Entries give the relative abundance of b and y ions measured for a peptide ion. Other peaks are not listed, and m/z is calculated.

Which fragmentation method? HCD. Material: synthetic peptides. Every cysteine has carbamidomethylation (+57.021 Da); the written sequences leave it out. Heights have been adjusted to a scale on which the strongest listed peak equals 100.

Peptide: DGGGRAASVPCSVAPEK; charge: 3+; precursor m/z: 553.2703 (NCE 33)
{147.113, 12} y1
{173.056, 3} b2
{187.108, 2} y3(2+)
{276.155, 5} y2
{293.141, 1} b7(2+)
{336.657, 4} b8(2+)
{373.208, 56} y3
{395.692, 2} y7(2+)
{443.200, 3} b5
{444.218, 100} y8(2+)
{514.237, 2} b6
{543.314, 8} y5
{585.274, 8} b7
{630.346, 38} y6
{672.306, 73} b8
{743.378, 73} y15(2+)
{771.374, 79} b9
{790.376, 35} y7
{887.429, 57} y8

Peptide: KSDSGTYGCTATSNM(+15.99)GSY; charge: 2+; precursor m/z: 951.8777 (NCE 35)
{182.081, 100} y1
{216.134, 16} b2
{269.113, 52} y2
{326.135, 15} y3
{331.161, 48} b3
{418.193, 18} b4
{473.170, 59} y4
{529.216, 10} b10(2+)
{564.735, 7} b11(2+)
{576.262, 62} b6
{587.213, 43} y5
{615.259, 21} b12(2+)
{674.245, 30} y6
{715.796, 5} b14(2+)
{739.326, 92} b7
{775.293, 29} y7
{789.314, 34} b15(2+)
{796.347, 41} b8
{846.330, 8} y8
{956.378, 50} b9
{1057.426, 40} b10
{1128.463, 72} b11
{1229.510, 38} b12
{1316.542, 14} b13
{1430.585, 8} b14

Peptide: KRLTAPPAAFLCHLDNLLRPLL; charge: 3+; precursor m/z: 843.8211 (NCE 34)
{132.102, 7} y1
{245.186, 8} y2
{285.203, 15} b2
{334.216, 20} b6(2+)
{342.239, 39} y3
{382.742, 14} b7(2+)
{398.287, 4} b3
{418.261, 37} b8(2+)
{453.780, 100} b9(2+)
{498.340, 44} y4
{499.335, 14} b4
{527.314, 93} b10(2+)
{570.372, 36} b5
{583.856, 41} b11(2+)
{602.364, 60} y10(2+)
{611.424, 31} y5
{663.871, 25} b12(2+)
{667.425, 6} b6
{682.379, 30} y11(2+)
{724.508, 17} y6
{732.401, 44} b13(2+)
{738.921, 10} y12(2+)
{788.943, 28} b14(2+)
{812.456, 10} y13(2+)
{835.515, 16} b8
{838.551, 60} y7
{846.456, 32} b15(2+)
{847.974, 6} y14(2+)
{903.478, 16} b16(2+)
{906.552, 46} b9
{932.019, 3} y16(2+)
{953.578, 95} y8
{960.020, 16} b17(2+)
{980.545, 22} y17(2+)
{1016.562, 14} b18(2+)
{1053.620, 35} b10
{1066.662, 70} y9
{1094.612, 14} b19(2+)
{1166.704, 22} b11
{1203.721, 39} y10
{1326.735, 8} b12
{1363.751, 22} y11

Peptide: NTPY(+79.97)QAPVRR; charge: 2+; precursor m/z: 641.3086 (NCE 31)
{175.119, 9} y1
{216.098, 8} b2
{363.722, 5} y6(2+)
{527.341, 13} y4
{533.763, 100} y8(2+)
{584.287, 13} y9(2+)
{598.378, 7} y5
{726.437, 3} y6
{755.276, 3} b6
{969.467, 4} y7
{1066.519, 30} y8
{1107.498, 3} b9

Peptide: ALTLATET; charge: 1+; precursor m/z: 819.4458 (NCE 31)
{185.128, 27} b2
{249.108, 4} y2
{286.176, 100} b3
{399.260, 18} b4
{470.297, 14} b5
{571.345, 4} b6

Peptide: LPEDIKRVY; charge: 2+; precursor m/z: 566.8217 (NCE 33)
{182.081, 2} y1
{211.144, 4} b2
{339.719, 2} y5(2+)
{340.187, 1} b3
{397.232, 3} y6(2+)
{426.751, 1} b7(2+)
{437.251, 5} y3
{455.214, 5} b4
{461.753, 7} y7(2+)
{476.285, 1} b8(2+)
{510.280, 100} y8(2+)
{565.346, 10} y4
{678.430, 13} y5
{793.457, 24} y6
{922.499, 26} y7
{1019.552, 11} y8

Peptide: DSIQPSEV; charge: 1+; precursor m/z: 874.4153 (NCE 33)
{118.086, 1} y1
{203.066, 9} b2
{247.129, 11} y2
{316.150, 21} b3
{334.161, 18} y3
{431.214, 100} y4
{444.209, 4} b4
{541.262, 21} b5
{559.272, 3} y5
{628.294, 1} b6

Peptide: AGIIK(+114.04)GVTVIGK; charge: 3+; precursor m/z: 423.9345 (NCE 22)
{129.066, 7} b2
{147.113, 4} y1
{204.134, 25} y2
{208.647, 3} y4(2+)
{242.150, 35} b3
{259.171, 18} y5(2+)
{299.190, 3} b5(2+)
{308.705, 3} y6(2+)
{317.218, 43} y3
{355.234, 17} b4
{377.235, 3} b7(2+)
{416.287, 28} y4
{427.758, 4} b8(2+)
{458.285, 63} y8(2+)
{514.827, 69} y9(2+)
{517.334, 100} y5
{571.369, 17} y10(2+)
{597.372, 6} b5
{599.880, 19} y11(2+)
{616.403, 7} y6
{654.393, 16} b6
{673.424, 34} y7
{753.462, 10} b7
{854.509, 3} b8
{915.562, 3} y8
{953.578, 2} b9

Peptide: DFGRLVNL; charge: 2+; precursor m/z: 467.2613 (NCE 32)
{132.102, 39} y1
{238.616, 3} b4(2+)
{246.145, 24} y2
{263.103, 8} b2
{344.692, 5} b6(2+)
{476.225, 24} b4
{589.309, 34} b5
{614.398, 4} y5
{671.420, 100} y6
{688.378, 62} b6
{802.421, 50} b7

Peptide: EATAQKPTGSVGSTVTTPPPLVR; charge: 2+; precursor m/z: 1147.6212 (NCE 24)
{175.119, 12} y1
{373.172, 4} b4
{501.230, 25} b5
{581.377, 8} y5
{629.325, 20} b6
{678.430, 82} y6
{779.477, 8} y7
{833.462, 4} y17(2+)
{880.525, 10} y8
{897.510, 29} y18(2+)
{961.539, 12} y19(2+)
{971.479, 4} b10
{979.594, 4} y9
{997.057, 18} y20(2+)
{1047.581, 16} y21(2+)
{1070.548, 14} b11
{1080.641, 2} y10
{1083.100, 10} y22(2+)
{1224.695, 22} y12
{1323.763, 4} y13
{1414.717, 8} b15
{1515.765, 4} b16
{1616.813, 37} b17
{1665.917, 100} y17
{1794.012, 4} y18

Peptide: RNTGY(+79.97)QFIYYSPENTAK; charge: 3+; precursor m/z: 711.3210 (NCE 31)
{147.113, 11} y1
{218.150, 1} y2
{319.198, 3} y3
{330.172, 12} y6(2+)
{336.629, 6} b5(2+)
{373.688, 1} y7(2+)
{400.658, 13} b6(2+)
{429.220, 6} b4
{433.241, 10} y4
{474.192, 17} b7(2+)
{530.734, 5} b8(2+)
{562.283, 2} y5
{659.336, 66} y6
{672.250, 20} b5
{746.368, 71} y7
{800.309, 77} b6
{909.431, 64} y8
{947.377, 100} b7
{1060.461, 57} b8
{1072.495, 65} y9
{1185.579, 6} y10
{1223.525, 20} b9

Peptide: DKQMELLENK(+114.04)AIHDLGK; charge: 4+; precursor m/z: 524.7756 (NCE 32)
{147.113, 28} y1
{159.113, 3} y3(2+)
{204.134, 52} y2
{244.129, 16} b2
{285.156, 9} y5(2+)
{316.639, 11} b5(2+)
{317.218, 54} y3
{341.698, 3} y6(2+)
{372.188, 30} b3
{373.181, 10} b6(2+)
{377.216, 13} y7(2+)
{432.245, 47} y4
{451.249, 16} y11(3+)
{498.285, 31} y8(2+)
{503.228, 41} b4
{555.307, 70} y9(2+)
{569.304, 84} y5
{619.828, 97} y10(2+)
{632.271, 100} b5
{676.370, 85} y11(2+)
{682.388, 44} y6
{732.912, 21} y12(2+)
{745.355, 93} b6
{753.425, 61} y7
{797.433, 7} y13(2+)
{858.439, 13} b7
{995.563, 9} y8
{1109.606, 8} y9